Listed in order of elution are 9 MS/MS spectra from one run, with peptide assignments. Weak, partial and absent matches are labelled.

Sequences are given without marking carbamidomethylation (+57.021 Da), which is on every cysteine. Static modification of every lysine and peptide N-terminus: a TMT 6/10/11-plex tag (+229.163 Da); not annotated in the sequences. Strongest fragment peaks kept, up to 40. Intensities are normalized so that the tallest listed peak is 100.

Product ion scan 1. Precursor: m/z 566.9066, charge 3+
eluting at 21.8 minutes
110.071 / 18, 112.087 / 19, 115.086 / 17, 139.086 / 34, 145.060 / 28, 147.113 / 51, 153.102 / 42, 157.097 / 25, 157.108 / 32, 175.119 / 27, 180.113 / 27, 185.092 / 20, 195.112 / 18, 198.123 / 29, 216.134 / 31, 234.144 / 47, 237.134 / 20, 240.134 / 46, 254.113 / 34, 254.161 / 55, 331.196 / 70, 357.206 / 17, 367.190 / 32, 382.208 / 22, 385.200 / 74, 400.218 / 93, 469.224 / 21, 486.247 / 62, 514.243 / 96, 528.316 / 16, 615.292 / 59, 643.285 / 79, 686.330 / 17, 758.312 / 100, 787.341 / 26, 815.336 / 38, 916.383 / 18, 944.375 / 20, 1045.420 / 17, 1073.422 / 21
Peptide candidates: no confident match

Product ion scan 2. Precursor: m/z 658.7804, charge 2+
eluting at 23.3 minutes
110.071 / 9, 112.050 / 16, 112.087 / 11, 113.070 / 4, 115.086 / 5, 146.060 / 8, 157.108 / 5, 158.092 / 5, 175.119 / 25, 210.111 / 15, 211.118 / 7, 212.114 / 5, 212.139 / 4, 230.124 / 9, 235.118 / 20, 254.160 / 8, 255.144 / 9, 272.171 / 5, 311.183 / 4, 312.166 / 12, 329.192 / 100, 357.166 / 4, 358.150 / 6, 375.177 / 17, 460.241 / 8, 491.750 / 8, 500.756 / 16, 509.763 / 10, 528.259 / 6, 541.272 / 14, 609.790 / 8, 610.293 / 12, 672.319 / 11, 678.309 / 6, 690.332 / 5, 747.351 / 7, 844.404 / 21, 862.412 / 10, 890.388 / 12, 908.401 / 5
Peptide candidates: unknown

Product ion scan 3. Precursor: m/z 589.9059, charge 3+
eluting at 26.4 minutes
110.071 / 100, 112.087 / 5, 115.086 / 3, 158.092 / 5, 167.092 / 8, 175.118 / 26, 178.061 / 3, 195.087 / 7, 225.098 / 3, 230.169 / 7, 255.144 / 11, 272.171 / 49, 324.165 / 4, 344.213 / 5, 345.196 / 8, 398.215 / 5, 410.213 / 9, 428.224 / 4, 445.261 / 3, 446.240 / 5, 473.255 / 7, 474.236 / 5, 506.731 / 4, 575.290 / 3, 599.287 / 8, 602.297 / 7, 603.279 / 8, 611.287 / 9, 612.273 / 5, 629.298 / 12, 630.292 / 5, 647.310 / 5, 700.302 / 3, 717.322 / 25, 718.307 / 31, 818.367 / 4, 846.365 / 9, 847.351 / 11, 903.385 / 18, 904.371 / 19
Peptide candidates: unidentified

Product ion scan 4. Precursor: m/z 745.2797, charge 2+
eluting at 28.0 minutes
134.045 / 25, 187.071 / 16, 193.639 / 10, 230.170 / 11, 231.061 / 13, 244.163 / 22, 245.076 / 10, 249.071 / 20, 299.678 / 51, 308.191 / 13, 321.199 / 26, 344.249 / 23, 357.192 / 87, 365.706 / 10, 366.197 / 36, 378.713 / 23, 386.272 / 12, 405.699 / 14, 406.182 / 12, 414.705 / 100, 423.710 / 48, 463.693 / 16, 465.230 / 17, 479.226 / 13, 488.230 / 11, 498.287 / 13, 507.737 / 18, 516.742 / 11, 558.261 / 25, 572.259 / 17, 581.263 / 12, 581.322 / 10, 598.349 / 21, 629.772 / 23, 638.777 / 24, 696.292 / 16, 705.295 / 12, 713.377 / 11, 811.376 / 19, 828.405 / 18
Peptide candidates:
1. RET[Phospho]DDEGEDD [high]
Elemental formula: C51[13C]4H86N14[15N]O31P | Calculated monoisotopic mass: 1488.5456 Da | Precursor error: -0.5 ppm | Source protein: Acidic leucine-rich nuclear phosphoprotein 32 family member B (ANP32B, Q92688)
Peak annotations:
134.045 / 25 [y1], 187.071 / 16 [none], 193.639 / 10 [none], 230.170 / 11 [intact tag], 231.061 / 13 [y2-H2O], 244.163 / 22 [none], 245.076 / 10 [none], 249.071 / 20 [y2], 299.678 / 51 [none], 308.191 / 13 [none], 321.199 / 26 [none], 344.249 / 23 [none], 357.192 / 87 [none], 365.706 / 10 [none], 366.197 / 36 [none], 378.713 / 23 [none], 386.272 / 12 [b1], 405.699 / 14 [none], 406.182 / 12 [none], 414.705 / 100 [b5-H3PO4++], 423.710 / 48 [none], 463.693 / 16 [b5++], 465.230 / 17 [none], 479.226 / 13 [b6-H3PO4++], 488.230 / 11 [none], 498.287 / 13 [b2-NH3], 507.737 / 18 [b7-H3PO4++], 516.742 / 11 [none], 558.261 / 25 [none], 572.259 / 17 [b8-H3PO4++], 581.263 / 12 [none], 581.322 / 10 [none], 598.349 / 21 [b3-H3PO4], 629.772 / 23 [b9-H3PO4++], 638.777 / 24 [none], 696.292 / 16 [p-H3PO4++], 705.295 / 12 [none], 713.377 / 11 [b4-H3PO4], 811.376 / 19 [none], 828.405 / 18 [b5-H3PO4]

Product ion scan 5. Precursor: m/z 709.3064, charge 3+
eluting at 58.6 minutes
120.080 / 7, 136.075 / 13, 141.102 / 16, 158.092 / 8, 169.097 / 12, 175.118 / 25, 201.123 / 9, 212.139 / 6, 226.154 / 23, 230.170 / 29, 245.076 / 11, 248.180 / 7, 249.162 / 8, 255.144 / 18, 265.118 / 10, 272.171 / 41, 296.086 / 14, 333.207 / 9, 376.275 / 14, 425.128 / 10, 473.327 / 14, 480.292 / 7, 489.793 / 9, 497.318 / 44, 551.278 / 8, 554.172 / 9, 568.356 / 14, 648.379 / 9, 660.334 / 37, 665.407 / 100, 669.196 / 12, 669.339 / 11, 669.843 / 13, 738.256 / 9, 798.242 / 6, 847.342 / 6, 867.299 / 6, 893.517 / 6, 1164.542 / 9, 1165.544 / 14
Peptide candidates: no reliable match

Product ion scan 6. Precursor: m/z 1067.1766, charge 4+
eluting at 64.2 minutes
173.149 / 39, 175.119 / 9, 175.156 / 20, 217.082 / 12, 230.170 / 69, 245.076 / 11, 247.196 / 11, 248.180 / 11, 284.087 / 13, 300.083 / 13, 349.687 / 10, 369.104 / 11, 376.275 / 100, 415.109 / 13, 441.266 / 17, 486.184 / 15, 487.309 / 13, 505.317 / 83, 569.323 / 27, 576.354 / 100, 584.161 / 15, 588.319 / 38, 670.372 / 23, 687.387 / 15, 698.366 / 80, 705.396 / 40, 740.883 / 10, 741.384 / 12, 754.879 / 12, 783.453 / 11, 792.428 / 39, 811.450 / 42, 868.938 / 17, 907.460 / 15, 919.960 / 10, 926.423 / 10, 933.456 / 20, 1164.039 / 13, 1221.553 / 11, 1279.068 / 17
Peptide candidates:
1. M[Oxidation]AGQEIPEEGREVEEFS[Phospho]EDDDEDDS[Phospho]DDSEAEK [low]
Peak annotations:
173.149 / 39 [none], 175.119 / 9 [none], 175.156 / 20 [none], 217.082 / 12 [none], 230.170 / 69 [intact tag], 245.076 / 11 [none], 247.196 / 11 [none], 248.180 / 11 [none], 284.087 / 13 [none], 300.083 / 13 [none], 349.687 / 10 [none], 369.104 / 11 [none], 376.275 / 100 [y1], 415.109 / 13 [none], 441.266 / 17 [b3-CH4SO], 486.184 / 15 [none], 487.309 / 13 [y2-H2O], 505.317 / 83 [y2], 569.323 / 27 [b4-CH4SO], 576.354 / 100 [y3], 584.161 / 15 [none], 588.319 / 38 [none], 670.372 / 23 [none], 687.387 / 15 [y4-H2O], 698.366 / 80 [b5-CH4SO], 705.396 / 40 [y4], 740.883 / 10 [none], 741.384 / 12 [none], 754.879 / 12 [none], 783.453 / 11 [none], 792.428 / 39 [y5], 811.450 / 42 [b6-CH4SO], 868.938 / 17 [none], 907.460 / 15 [y6], 919.960 / 10 [none], 926.423 / 10 [none], 933.456 / 20 [none], 1164.039 / 13 [none], 1221.553 / 11 [none], 1279.068 / 17 [none]

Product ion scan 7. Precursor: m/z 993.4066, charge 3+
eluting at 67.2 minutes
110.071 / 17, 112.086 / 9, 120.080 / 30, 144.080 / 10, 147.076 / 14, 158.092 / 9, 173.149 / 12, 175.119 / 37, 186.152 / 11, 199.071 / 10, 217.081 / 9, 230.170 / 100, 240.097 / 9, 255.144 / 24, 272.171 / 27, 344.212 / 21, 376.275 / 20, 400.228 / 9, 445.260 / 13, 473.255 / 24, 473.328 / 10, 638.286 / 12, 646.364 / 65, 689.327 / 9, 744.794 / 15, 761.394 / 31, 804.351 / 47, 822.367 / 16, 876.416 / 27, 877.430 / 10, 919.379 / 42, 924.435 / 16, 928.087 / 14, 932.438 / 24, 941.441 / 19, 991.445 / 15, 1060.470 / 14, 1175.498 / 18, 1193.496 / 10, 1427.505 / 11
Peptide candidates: unknown

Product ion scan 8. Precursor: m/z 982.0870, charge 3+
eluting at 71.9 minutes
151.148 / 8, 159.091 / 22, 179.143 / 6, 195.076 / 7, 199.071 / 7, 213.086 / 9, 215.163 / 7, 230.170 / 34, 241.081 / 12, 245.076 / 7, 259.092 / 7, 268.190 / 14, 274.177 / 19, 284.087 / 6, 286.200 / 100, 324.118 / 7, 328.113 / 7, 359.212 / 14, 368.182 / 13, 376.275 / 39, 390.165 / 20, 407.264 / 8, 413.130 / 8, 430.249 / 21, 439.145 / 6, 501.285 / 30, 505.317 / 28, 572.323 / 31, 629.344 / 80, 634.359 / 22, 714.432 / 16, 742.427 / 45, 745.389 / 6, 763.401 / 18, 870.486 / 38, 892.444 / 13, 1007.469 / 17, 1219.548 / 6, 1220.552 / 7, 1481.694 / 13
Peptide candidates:
1. S[Phospho]T[Phospho]EDQEENEEDKEEEEK [fairly high]
Elemental formula: C105[13C]12H187N24[15N]3O56P2 | Calculated monoisotopic mass: 2943.2404 Da | Precursor error: -0.4 ppm | Source protein: Coiled-coil domain-containing protein 136 (CCDC136, Q96JN2)
Peak annotations:
151.148 / 8 [none], 159.091 / 22 [none], 179.143 / 6 [none], 195.076 / 7 [none], 199.071 / 7 [none], 213.086 / 9 [none], 215.163 / 7 [none], 230.170 / 34 [intact tag], 241.081 / 12 [none], 245.076 / 7 [none], 259.092 / 7 [none], 268.190 / 14 [none], 274.177 / 19 [none], 284.087 / 6 [none], 286.200 / 100 [none], 324.118 / 7 [none], 328.113 / 7 [none], 359.212 / 14 [none], 368.182 / 13 [none], 376.275 / 39 [y1], 390.165 / 20 [none], 407.264 / 8 [none], 413.130 / 8 [none], 430.249 / 21 [none], 439.145 / 6 [none], 501.285 / 30 [none], 505.317 / 28 [y2], 572.323 / 31 [none], 629.344 / 80 [none], 634.359 / 22 [y3], 714.432 / 16 [none], 742.427 / 45 [none], 745.389 / 6 [y4-H2O], 763.401 / 18 [y4], 870.486 / 38 [none], 892.444 / 13 [y5], 1007.469 / 17 [none], 1219.548 / 6 [none], 1220.552 / 7 [none], 1481.694 / 13 [none]

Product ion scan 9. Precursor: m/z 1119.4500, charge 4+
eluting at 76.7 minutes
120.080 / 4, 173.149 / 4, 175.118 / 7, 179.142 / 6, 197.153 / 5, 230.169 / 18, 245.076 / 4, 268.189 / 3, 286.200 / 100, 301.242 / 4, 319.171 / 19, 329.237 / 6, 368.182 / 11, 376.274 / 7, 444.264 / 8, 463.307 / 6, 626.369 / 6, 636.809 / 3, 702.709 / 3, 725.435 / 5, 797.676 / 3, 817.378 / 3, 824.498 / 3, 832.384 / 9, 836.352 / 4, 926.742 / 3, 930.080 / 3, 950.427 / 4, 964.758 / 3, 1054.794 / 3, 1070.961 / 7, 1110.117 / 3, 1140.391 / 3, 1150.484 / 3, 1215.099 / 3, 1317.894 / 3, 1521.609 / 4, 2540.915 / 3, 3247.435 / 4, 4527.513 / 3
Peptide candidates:
1. VDSEGDFS[Phospho]ENDDAAGDFRS[Phospho]GDEEFKGEDELCDSGR [fairly high]
Elemental formula: C171[13C]8H268N46[15N]2O80P2S | Calculated monoisotopic mass: 4473.7783 Da | Precursor error: -1.7 ppm | Source protein: A-kinase anchor protein 8 (AKAP8, O43823)
Peak annotations:
120.080 / 4 [imm F], 173.149 / 4 [none], 175.118 / 7 [y1], 179.142 / 6 [none], 197.153 / 5 [none], 230.169 / 18 [intact tag], 245.076 / 4 [none], 268.189 / 3 [none], 286.200 / 100 [none], 301.242 / 4 [a1], 319.171 / 19 [y3], 329.237 / 6 [b1], 368.182 / 11 [none], 376.274 / 7 [none], 444.264 / 8 [b2], 463.307 / 6 [none], 626.369 / 6 [none], 636.809 / 3 [none], 702.709 / 3 [none], 725.435 / 5 [none], 797.676 / 3 [none], 817.378 / 3 [none], 824.498 / 3 [none], 832.384 / 9 [b6], 836.352 / 4 [y7], 926.742 / 3 [none], 930.080 / 3 [none], 950.427 / 4 [y14++], 964.758 / 3 [none], 1054.794 / 3 [none], 1070.961 / 7 [y17-H3PO4++], 1110.117 / 3 [none], 1140.391 / 3 [none], 1150.484 / 3 [none], 1215.099 / 3 [none], 1317.894 / 3 [none], 1521.609 / 4 [b12-H3PO4], 2540.915 / 3 [none], 3247.435 / 4 [none], 4527.513 / 3 [none]

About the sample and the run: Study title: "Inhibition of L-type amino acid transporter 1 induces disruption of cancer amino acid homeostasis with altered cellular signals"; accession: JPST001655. Sampled organism(s): Homo sapiens. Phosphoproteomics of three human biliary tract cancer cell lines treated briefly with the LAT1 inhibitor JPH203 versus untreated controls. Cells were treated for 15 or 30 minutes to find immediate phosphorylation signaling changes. Experimental condition: material: biliary tract cancer cells; strain: KKU-100; time: 15 min; extract: Fe(III)-IMAC phosphopeptide enrichment. Enzymatic digestion was performed using trypsin. Spectra from Q Exactive.